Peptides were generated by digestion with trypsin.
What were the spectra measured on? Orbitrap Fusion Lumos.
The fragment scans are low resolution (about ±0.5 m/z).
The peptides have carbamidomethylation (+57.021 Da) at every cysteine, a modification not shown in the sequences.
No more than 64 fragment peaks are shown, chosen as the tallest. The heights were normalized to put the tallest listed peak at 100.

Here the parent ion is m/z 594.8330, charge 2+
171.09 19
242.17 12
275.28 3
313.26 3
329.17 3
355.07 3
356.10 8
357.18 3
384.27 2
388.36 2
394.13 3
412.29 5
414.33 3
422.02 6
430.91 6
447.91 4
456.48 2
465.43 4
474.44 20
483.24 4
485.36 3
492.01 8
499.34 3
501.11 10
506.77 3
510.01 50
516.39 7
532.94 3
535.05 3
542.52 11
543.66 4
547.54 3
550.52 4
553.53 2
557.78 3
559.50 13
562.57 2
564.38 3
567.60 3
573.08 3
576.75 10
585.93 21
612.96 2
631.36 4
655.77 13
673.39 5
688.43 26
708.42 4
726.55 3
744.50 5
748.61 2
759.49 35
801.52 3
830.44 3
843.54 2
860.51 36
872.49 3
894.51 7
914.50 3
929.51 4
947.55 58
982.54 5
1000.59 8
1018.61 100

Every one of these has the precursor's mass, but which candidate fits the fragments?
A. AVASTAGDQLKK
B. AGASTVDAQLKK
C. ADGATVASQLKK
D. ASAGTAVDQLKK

Answer: A, AVASTAGDQLKK. b and y ions matched to peaks: 20 for A, 7 for B, 8 for C and 8 for D.

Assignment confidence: 99%
Identified fragments:
275.28: y2
388.36: y3
516.39: y4
631.36: y5
688.43: y6
759.49: y7
860.51: y8
947.55: y9
474.44: y9²⁺
1018.61: y10
510.01: y10²⁺
559.50: y11²⁺
171.09: b2
242.17: b3
329.17: b4
673.39: b8
801.52: b9
914.50: b10
499.34: y4-NH3
843.54: y8-NH3
929.51: y9-H2O
1000.59: y10-H2O
412.29: b5-H2O
483.24: b6-H2O
585.93: precursor-H2O²⁺